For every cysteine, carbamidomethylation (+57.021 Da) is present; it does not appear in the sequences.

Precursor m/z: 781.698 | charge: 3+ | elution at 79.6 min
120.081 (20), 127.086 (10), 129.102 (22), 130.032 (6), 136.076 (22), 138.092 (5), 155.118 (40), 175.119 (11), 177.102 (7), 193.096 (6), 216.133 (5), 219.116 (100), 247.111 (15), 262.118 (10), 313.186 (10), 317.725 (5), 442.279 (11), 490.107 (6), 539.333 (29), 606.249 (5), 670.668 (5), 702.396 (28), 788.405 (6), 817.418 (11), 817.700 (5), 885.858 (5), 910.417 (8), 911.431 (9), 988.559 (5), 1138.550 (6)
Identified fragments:
ion	m/z
y1	175.119
y4	442.279
y5	539.333
y6	702.396
y7	817.418
b2	247.111
a2	219.116
SK internal	216.133
PSK internal	313.186
immonium F	120.081
immonium Y	136.076
Candidate: M(ox)VPSKPM(ox)CVESFTDYPPLGR
ID confidence: high, 90%
Competing matches: none found
PTMs: oxidation on M1 and oxidation on M7; Intensity explained: 61%; Bond coverage: 6 of 19; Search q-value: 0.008; Protein: Elongation factor 1-alpha (TEF1, A0A229Y823); Protein's organism: Aspergillus fumigatus; Residues the ladder does not order: M1-V2, P3-T13, P17-G19

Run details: The sample comes from Aspergillus fumigatus CEA10. The sample: strain: CEA10; extract: SDS buffer extract. Protein cleavage by trypsin. Instrument | Q Exactive HF.